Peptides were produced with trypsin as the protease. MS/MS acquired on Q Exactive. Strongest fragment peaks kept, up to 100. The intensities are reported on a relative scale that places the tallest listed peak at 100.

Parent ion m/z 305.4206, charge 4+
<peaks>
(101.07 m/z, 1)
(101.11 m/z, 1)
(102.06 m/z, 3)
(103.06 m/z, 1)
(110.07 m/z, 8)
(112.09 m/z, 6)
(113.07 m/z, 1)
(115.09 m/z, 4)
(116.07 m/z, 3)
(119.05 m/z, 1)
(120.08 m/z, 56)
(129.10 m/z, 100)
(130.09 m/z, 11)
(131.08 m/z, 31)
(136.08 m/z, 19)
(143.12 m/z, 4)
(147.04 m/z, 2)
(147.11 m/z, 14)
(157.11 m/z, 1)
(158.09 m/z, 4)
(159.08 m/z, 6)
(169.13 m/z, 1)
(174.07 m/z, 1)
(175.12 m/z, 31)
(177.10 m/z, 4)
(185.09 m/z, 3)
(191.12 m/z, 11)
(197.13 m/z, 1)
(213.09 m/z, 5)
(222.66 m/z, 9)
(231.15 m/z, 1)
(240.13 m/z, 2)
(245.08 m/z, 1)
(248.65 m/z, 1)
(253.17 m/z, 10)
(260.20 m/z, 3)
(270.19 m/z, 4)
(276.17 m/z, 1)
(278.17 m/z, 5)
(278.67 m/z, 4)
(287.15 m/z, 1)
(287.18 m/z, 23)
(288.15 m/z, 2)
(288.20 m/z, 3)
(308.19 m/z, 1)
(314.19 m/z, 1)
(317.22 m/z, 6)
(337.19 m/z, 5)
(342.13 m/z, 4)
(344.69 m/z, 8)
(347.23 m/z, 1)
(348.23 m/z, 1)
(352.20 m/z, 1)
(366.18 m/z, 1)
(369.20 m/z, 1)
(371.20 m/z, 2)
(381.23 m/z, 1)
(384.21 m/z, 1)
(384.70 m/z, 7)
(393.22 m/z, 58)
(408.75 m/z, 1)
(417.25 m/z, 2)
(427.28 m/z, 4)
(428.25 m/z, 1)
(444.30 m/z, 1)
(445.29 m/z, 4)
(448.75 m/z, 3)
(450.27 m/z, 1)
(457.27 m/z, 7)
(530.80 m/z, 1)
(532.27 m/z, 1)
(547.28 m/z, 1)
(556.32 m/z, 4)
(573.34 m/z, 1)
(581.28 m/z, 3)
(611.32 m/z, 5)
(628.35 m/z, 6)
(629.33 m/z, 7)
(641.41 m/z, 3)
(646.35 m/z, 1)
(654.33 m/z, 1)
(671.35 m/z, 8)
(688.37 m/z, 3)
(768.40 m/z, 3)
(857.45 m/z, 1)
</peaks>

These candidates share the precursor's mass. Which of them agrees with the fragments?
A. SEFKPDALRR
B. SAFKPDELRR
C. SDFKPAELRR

B; SAFKPDELRR.

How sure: almost certain
Fragment ions: 101.11 is immonium K, 102.06 is immonium E, 112.09 is immonium R-NH3, 120.08 is immonium F, 131.08 is a(2), 157.11 is y(1)-H2O, 158.09 is y(1)-NH3, 159.08 is b(2), 175.12 is y(1), 185.09 is internal PD-CO, 213.09 is internal PD, 222.66 is y(3) 2+, 245.08 is internal DE, 270.19 is internal LR, 276.17 is internal FK, 278.17 is y(4)-H2O 2+, 278.67 is y(4)-NH3 2+, 287.18 is y(4) 2+, 314.19 is y(2)-NH3, 342.13 is internal PDE, 344.69 is y(5) 2+, 384.21 is y(6)-H2O 2+, 384.70 is y(6)-NH3 2+, 393.22 is y(6) 2+, 427.28 is y(3)-NH3, 444.30 is y(3), 448.75 is y(7)-NH3 2+, 457.27 is y(7) 2+, 530.80 is y(8) 2+, 556.32 is y(4)-NH3, 573.34 is y(4), 611.32 is internal PDELR, 671.35 is y(5)-NH3, 688.37 is y(5), 768.40 is y(6)-NH3